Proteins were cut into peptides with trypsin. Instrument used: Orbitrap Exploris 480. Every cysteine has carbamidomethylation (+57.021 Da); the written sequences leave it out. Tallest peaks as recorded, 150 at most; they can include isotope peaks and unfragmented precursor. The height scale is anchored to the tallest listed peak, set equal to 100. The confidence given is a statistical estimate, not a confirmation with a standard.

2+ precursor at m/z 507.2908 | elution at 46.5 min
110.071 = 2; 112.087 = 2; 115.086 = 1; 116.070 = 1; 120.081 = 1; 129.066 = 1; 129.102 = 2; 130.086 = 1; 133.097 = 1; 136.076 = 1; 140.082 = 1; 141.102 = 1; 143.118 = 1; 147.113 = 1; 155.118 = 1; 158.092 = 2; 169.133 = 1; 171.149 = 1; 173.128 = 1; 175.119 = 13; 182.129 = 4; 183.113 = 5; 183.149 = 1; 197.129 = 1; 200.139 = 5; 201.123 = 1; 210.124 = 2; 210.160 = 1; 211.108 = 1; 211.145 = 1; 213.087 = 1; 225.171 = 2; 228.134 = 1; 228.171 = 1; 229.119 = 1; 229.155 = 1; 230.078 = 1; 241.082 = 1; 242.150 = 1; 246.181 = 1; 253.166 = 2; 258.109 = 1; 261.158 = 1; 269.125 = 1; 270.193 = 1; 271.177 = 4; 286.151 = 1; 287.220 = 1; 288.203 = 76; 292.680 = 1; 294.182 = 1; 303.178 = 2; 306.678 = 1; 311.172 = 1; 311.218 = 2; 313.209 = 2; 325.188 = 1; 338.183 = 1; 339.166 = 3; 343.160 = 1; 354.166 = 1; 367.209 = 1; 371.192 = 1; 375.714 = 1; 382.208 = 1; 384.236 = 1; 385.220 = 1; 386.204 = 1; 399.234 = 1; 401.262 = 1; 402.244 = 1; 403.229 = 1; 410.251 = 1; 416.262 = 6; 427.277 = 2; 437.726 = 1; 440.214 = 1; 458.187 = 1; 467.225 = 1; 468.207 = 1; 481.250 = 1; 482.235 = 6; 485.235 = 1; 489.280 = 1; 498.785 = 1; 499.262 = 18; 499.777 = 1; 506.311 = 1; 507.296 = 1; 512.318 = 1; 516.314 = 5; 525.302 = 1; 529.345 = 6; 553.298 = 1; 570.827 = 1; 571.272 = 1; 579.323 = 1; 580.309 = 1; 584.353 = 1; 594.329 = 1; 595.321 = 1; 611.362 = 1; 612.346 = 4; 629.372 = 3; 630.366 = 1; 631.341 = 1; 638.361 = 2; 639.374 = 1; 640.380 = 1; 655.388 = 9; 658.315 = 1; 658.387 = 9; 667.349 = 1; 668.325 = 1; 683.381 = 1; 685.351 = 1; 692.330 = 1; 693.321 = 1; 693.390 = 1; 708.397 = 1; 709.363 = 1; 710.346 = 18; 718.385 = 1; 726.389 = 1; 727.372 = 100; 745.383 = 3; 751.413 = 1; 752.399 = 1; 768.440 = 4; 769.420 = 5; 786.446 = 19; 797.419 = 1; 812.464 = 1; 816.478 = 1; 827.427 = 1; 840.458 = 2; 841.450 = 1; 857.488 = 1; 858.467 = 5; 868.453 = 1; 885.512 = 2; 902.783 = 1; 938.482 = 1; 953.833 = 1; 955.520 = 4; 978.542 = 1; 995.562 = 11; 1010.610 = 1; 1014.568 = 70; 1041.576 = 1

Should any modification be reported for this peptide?
No modification to report.

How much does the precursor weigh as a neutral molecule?
1012.567 Da [(m/z − 1.00728) × 2].

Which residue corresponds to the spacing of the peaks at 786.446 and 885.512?
For a gap of 99.066, the match is valine (V), with residue mass 99.068.

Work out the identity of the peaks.
112.087 is R-NH3 immonium, 158.092 is y1-NH3+, 175.119 is y1+, 200.139 is a2+, 210.124 is b2-H2O+, 211.108 is b2-NH3+, 228.134 is b2+, 286.151 is y2-NH3+, 303.178 is y2+, 338.183 is b3-H2O+, 339.166 is b3-NH3+, 399.234 is y3-NH3+, 416.262 is y3+, 467.225 is b4-H2O+, 468.207 is b4-NH3+, 485.235 is b4+, 512.318 is y4-NH3+, 529.345 is y4+, 580.309 is b5-H2O+, 640.380 is y5-H2O+, 658.387 is y5+, 693.390 is b6-H2O+, 768.440 is y6-H2O+, 769.420 is y6-NH3+, 786.446 is y6+, 885.512 is y7+

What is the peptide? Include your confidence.
QVQEILQR
Est. probability: 0.99
Another precursor seems to contribute: RLNDLDIR (2+), giving 270.193 is b2+, 288.203 is y2+, 384.236 is b3+, 403.229 is y3+, 499.262 is b4+, 516.314 is y4+, 612.346 is b5+, 631.341 is y5+, 727.372 is b6+, 745.383 is y6+, 840.458 is b7+, 858.467 is y7+